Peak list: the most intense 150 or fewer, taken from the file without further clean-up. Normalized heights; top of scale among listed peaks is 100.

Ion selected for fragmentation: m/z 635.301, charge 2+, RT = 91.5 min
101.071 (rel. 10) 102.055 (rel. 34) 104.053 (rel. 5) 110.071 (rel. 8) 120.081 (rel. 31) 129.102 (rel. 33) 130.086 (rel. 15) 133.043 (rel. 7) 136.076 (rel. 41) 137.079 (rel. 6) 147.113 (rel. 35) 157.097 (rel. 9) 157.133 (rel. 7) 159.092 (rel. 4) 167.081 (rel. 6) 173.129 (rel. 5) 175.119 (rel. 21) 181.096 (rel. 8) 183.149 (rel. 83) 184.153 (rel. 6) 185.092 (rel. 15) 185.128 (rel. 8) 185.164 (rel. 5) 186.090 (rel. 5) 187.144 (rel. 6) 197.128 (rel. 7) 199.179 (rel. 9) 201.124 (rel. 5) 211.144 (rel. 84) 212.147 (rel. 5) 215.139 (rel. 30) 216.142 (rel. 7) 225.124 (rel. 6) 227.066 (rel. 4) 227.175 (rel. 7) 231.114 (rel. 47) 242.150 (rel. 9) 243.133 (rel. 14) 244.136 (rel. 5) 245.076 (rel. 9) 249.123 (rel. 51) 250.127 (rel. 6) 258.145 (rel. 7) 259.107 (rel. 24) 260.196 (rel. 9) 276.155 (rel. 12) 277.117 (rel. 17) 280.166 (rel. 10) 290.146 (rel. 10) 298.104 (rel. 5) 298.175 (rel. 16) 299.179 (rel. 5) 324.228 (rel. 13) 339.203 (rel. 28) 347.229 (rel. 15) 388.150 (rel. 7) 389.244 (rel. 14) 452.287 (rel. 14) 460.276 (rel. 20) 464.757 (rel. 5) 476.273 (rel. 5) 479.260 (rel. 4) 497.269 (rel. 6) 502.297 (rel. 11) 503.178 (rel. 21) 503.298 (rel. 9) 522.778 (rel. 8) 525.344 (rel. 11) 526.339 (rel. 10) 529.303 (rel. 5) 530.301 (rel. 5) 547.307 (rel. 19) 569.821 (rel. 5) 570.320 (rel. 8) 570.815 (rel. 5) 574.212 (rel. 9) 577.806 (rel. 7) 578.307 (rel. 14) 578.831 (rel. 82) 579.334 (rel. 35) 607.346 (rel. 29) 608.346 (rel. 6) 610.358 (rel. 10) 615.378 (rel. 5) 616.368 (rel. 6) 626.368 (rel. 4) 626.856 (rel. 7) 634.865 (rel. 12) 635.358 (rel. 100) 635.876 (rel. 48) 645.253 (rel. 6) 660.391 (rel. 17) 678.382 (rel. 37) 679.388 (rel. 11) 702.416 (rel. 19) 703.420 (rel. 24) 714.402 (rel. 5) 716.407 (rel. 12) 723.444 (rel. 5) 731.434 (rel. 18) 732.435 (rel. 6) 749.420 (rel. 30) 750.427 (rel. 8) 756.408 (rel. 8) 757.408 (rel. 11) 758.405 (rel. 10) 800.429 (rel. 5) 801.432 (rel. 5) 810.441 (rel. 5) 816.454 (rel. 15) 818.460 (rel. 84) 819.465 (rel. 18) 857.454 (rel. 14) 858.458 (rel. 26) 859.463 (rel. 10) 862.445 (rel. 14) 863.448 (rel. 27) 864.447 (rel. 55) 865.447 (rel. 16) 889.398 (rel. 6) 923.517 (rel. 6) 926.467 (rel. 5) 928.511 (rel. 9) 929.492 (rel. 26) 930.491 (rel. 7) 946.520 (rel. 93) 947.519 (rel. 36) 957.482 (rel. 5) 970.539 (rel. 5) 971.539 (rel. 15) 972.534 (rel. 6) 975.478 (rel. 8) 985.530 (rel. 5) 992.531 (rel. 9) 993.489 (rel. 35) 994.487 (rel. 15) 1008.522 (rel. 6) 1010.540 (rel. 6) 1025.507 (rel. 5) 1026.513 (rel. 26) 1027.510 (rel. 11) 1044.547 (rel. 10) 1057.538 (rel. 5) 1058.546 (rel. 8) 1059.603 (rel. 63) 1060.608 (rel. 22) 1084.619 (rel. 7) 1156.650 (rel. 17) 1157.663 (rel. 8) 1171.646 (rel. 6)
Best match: EFEDAAFALEK
Chance of being right: 99%
Modified residues: none
Elemental formula: C58H84N12O20
Calculated monoisotopic mass: 1268.5925 Da
Explained intensity: 24%
Bonds covered: 9 of 10
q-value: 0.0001
Neutral mass: 1268.587 Da
Annotation:
102.055  a1
120.081  immonium F
129.102  y1-H2O
130.086  y1-NH3
147.113  y1
249.123  a2
250.127  a2 isotope
258.145  y2-H2O
259.107  b2-H2O
276.155  y2
277.117  b2
388.150  b3-H2O
389.244  y3
460.276  y4
503.178  b4-H2O
574.212  b5-H2O
607.346  y5
608.346  y5 isotope
645.253  b6-H2O
678.382  y6
679.388  y6 isotope
749.420  y7
750.427  y7 isotope
864.447  y8
865.447  y8 isotope
975.478  y9-H2O
993.489  y9
994.487  y9 isotope
Likely co-fragmented peptide: ELYC[+57.0215]SLLVDR (2+, m/z 634.32): y1 175.119, b2 243.133, y2 290.146, y4 502.297, y5 615.378, y6 702.416, y7 862.445, y8 1025.507

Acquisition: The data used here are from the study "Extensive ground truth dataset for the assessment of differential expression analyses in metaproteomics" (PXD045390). The digestion used trypsin. MS2 spectra: HCD, acquired on Orbitrap Exploris 480.